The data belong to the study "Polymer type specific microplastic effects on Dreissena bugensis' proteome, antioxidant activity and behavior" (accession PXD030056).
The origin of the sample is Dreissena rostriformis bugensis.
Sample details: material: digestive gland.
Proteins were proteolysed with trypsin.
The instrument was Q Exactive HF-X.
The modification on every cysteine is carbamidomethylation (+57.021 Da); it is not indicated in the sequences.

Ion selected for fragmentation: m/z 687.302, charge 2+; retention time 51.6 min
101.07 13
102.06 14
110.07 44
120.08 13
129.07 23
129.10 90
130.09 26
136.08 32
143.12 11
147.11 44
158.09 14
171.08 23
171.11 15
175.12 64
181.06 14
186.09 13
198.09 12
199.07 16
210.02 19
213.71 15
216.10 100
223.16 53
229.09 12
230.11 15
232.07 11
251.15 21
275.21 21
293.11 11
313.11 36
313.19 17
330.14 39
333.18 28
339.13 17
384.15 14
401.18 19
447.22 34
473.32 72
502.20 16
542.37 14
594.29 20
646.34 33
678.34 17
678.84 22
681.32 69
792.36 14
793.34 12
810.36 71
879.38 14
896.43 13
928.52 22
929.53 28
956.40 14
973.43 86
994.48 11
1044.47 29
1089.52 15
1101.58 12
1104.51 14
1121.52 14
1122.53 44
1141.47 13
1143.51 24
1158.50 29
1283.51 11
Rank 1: TNNAYESFNGEK
Confidence: confident
Intensity explained: 54% | Cleavages seen: 9 of 11 | Protein match: Nose resistant-to-fluoxetine protein N-terminal domain-containing protein (DPMN_129003, A0A9D4JXW9) | Location: 491-502 | Precursor neutral mass: 1372.589 Da
Interpreted peaks: b(2) 216.10, y(1)-H2O 129.10, y(8) 973.43, y(7) 810.36, y(6) 681.32, y(1) 147.11, b(3) 330.14, b(3)-NH3 313.11, y(4) 447.22, immonium Y 136.08, y(9) 1044.47, y(10) 1158.50, y(3) 333.18, y(1)-NH3 130.09, y(5) 594.29, b(4) 401.18, b(2)-NH3 199.07, immonium E 102.06, b(4)-NH3 384.15, y(8)-NH3 956.40, y(7)-H2O 792.36, internal-NA-CO 158.09, immonium F 120.08, y(10)-NH3 1141.47, internal-NA 186.09, y(7)-NH3 793.34, internal-NN 229.09, b(2)-H2O 198.09, internal-YE 293.11